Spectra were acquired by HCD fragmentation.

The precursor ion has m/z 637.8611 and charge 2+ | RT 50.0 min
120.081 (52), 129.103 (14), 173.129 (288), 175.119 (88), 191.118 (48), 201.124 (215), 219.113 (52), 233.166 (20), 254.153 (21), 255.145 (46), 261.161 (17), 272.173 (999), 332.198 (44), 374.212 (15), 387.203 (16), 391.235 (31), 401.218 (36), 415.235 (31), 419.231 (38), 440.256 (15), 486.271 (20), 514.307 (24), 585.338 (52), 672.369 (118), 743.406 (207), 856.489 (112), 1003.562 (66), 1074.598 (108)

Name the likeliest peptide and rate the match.
TVAFLASVVDPR (confidence 0.99)

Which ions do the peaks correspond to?
imm(F) = 120.08, a2 = 173.13, y1 = 175.12, AF-28 internal = 191.12, b2 = 201.12, AF internal = 219.11, FL-28 internal = 233.17, b3-18 = 254.15, y2-17 = 255.15, FL internal = 261.16, y2 = 272.17, AFL internal = 332.20, y3 = 387.20, a4 = 391.24, b4-18 = 401.22, b4 = 419.23, y4 = 486.27, b5-18 = 514.31, y5 = 585.34, y6 = 672.37, y7 = 743.41, y8 = 856.49, y10 = 1074.60

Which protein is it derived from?
SWI/SNF complex subunit SMARCC1 (SMARCC1, Q92922), residues 698 to 709 (shared; other genes: 1).

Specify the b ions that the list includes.
b2 and b4.